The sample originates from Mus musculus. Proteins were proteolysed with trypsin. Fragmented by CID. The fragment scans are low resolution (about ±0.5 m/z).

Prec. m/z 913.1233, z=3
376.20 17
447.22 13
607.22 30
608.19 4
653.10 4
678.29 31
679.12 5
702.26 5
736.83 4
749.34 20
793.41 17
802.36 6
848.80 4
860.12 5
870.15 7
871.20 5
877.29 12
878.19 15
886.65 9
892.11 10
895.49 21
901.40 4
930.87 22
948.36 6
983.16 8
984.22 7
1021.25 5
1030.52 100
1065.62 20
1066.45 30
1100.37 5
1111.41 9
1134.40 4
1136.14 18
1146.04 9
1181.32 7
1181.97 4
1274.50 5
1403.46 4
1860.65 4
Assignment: [+229.1629]-GDSFAYIQYESLDAAQAAC[+57.0215]AK[+229.1629] - very high
Modified residues: a TMT 6/10/11-plex tag on the N-terminus, carbamidomethylation on C19 and a TMT 6/10/11-plex tag on K21
Calculated mass: 2736.3471 Da
Error: +0.4 ppm
Intensity explained: 82%
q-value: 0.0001
Protein match: Putative RNA-binding protein 15B (Rbm15b, Q6PHZ5)
Position in protein: 448-468
Annotation:
* 376.20 = y1
* 447.22 = y2
* 607.22 = y3
* 678.29 = y4
* 749.34 = y5
* 877.29 = y6
* 948.36 = y7
* 1134.40 = y9
* 878.19 = y14++
* 870.15 = b6
* 1111.41 = b8
* 1274.50 = b9
* 1403.46 = b10
* 702.26 = b10++
* 802.36 = b12++
* 860.12 = b13++
* 895.49 = b14++
* 1860.65 = b15
* 930.87 = b15++
* 1030.52 = b17++
* 1066.45 = b18++
* 1146.04 = b19++
* 1181.32 = b20++
* 736.83 = b11-H2O++
* 793.41 = b12-H2O++
* 1021.25 = b17-H2O++
* 886.65 = b14-H2O++ or b14-NH3++
* 679.12 = y4 isotope